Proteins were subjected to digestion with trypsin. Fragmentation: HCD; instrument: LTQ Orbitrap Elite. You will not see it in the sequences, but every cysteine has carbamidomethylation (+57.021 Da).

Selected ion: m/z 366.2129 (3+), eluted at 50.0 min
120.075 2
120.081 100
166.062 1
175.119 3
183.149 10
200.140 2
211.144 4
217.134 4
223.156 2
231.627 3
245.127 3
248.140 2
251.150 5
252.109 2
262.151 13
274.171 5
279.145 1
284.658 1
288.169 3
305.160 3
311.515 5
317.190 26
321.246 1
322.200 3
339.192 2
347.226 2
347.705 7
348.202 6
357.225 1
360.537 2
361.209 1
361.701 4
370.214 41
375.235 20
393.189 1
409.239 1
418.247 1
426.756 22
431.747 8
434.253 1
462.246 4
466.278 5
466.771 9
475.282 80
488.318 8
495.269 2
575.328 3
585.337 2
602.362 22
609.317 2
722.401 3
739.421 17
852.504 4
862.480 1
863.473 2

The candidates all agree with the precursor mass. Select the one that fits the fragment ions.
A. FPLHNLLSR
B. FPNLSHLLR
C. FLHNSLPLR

Candidate A, FPLHNLLSR. Ion matches (b and y): 18 for A, 5 for B and 2 for C.

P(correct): 99%
What each peak is: 120.081 is imm(F), 175.119 is y1+, 183.149 is int(PL-CO), 211.144 is int(PL), 217.134 is a2+, 223.156 is int(LH-CO), 245.127 is b2+, 248.140 is b4++, 251.150 is int(LH), 252.109 is int(HN), 262.151 is y2+, 305.160 is b5++, 317.190 is y8+++, 348.202 is int(PLH), 357.225 is y3-H2O+, 360.537 is precursor-NH3+++, 361.209 is y6-H2O++, 361.701 is b6++, 370.214 is y6++, 375.235 is y3+, 409.239 is b7-H2O++, 418.247 is b7++, 426.756 is y7++, 462.246 is int(PLHN), 466.278 is y8-H2O++, 466.771 is y8-NH3++, 475.282 is y8++, 488.318 is y4+, 495.269 is b4+, 575.328 is int(PLHNL), 585.337 is y5-NH3+, 602.362 is y5+, 609.317 is b5+, 722.401 is b6+, 739.421 is y6+, 852.504 is y7+